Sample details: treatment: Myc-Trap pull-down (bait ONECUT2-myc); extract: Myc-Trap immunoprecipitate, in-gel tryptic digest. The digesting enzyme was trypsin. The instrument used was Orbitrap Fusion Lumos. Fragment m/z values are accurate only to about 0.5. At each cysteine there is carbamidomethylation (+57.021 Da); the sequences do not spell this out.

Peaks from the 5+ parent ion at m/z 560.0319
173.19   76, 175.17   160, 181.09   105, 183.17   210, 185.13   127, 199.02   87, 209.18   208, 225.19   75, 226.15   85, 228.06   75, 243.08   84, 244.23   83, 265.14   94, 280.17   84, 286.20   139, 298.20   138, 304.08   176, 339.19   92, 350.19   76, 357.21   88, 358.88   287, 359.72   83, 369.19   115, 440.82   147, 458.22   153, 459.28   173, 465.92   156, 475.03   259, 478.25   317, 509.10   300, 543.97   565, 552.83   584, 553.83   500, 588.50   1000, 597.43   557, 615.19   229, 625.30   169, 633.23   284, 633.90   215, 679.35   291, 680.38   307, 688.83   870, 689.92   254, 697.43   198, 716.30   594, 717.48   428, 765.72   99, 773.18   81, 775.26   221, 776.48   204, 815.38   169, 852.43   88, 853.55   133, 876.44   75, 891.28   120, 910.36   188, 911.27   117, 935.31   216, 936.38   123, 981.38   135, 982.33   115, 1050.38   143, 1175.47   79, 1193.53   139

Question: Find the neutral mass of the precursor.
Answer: Neutral mass = 5 × (m/z − 1.00728) = 2795.123 Da.

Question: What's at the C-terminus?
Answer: Arginine, i.e. R.

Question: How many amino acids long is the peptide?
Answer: 25 residues.

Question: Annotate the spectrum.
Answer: 597.43 b12^2+, 478.25 y4, 679.35 b6, 633.23 y10^2+, 475.03 b9^2+, 615.19 y5, 775.26 y6, 935.31 y7, 697.43 y11^2+, 304.08 y2, 815.38 b8-H2O, 175.17 y1, 1050.38 y8, 1193.53 b12, 286.20 y2-H2O, 936.38 y7 isotope, 1175.47 b12-H2O, 350.19 b3-H2O, 228.06 b4^2+

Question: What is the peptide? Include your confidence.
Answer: TEHSHSPGDSSAPIQNTDCCHSSER
Estimated confidence: very high, 99%

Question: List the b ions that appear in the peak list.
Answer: b4, b6, b9 and b12.

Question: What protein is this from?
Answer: Zinc finger protein Rlf (RLF, Q13129), residues 1623 to 1647.

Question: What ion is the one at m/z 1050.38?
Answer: The peak at m/z 1050.38 is the ion y8, which here means the last 8 residues (DCCHSSER), charge 1+.